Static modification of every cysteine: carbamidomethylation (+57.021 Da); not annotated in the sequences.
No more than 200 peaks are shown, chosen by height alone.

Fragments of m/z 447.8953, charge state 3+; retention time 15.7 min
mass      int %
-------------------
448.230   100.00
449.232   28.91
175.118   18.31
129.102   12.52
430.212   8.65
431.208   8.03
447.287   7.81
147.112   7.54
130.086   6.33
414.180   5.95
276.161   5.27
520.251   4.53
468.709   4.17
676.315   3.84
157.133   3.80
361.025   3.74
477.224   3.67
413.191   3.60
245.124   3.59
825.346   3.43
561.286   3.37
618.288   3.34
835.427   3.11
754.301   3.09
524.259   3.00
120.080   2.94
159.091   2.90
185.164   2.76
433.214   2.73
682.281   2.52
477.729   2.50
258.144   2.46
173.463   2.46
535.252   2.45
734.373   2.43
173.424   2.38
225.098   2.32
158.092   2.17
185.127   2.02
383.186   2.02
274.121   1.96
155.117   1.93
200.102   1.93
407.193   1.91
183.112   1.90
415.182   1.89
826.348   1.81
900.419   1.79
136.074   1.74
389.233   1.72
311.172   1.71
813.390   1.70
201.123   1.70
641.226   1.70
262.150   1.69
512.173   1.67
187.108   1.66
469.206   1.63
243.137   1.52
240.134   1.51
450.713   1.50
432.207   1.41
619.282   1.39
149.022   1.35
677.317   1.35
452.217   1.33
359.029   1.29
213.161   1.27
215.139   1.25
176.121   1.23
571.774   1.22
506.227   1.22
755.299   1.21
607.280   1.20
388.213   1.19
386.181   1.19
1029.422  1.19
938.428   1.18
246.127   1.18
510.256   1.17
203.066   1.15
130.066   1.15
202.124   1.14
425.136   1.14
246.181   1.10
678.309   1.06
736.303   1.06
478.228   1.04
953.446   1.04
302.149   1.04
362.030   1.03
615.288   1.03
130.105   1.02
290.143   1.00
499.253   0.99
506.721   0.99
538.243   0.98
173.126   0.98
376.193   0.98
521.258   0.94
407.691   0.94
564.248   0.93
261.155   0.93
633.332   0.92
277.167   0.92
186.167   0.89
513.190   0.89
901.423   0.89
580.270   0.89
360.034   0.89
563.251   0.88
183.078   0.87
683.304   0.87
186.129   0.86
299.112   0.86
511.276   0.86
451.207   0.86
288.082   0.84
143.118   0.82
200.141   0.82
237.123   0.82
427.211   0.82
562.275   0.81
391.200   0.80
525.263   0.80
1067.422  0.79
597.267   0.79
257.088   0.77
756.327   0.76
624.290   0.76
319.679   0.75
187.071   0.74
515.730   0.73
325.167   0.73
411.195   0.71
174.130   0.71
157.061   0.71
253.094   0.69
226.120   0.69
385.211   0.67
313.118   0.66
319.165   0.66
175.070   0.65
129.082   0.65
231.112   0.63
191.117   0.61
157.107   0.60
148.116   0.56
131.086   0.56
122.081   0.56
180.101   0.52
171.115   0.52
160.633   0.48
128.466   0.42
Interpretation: KALESHDGDIEK (firm)
Theoretical neutral mass: 1340.6572 Da | Precursor mass error: +5.1 ppm | Bonds covered: 9 of 11 | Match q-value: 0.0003 | Species: Fusobacterium nucleatum | Observed mass: 1340.664 Da
Explained peaks:
- 129.102: y1-H2O
- 147.112: y1
- 130.086: y1-NH3
- 276.161: y2
- 468.709: b9-NH3 2+
- 676.315: y6
- 477.224: b9 2+
- 561.286: y5
- 477.729: b9 2+ isotope
- 258.144: y2-H2O
- 407.193: y7 2+
- 183.112: b2-NH3
- 900.419: y8
- 389.233: y3
- 813.390: y7
- 450.713: y8 2+
- 677.317: y6 isotope
- 571.774: y10 2+
- 506.227: y9-H2O 2+
- 607.280: y11 2+
- 130.066: y2-NH3 2+
- 478.228: b9 2+ 2nd isotope
- 953.446: b9
- 130.105: y1-H2O isotope
- 506.721: y9-NH3 2+
- 407.691: y7 2+ isotope
- 277.167: y2 isotope
- 901.423: y8 isotope
- 563.251: y10-NH3 2+
- 200.141: b2
- 391.200: b7 2+
- 325.167: b6-NH3 2+
- 411.195: b8-NH3 2+
- 148.116: y1 isotope

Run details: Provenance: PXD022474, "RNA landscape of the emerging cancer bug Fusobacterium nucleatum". Origin (species): Fusobacterium nucleatum subsp. nucleatum ATCC 23726. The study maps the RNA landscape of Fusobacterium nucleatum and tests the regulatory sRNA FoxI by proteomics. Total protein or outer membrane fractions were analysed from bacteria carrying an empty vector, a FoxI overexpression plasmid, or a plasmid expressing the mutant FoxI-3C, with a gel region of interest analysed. The sample: strain: ATCC 23726. Digestion enzyme: trypsin. Mass spectrometer Orbitrap Fusion, fragmentation HCD.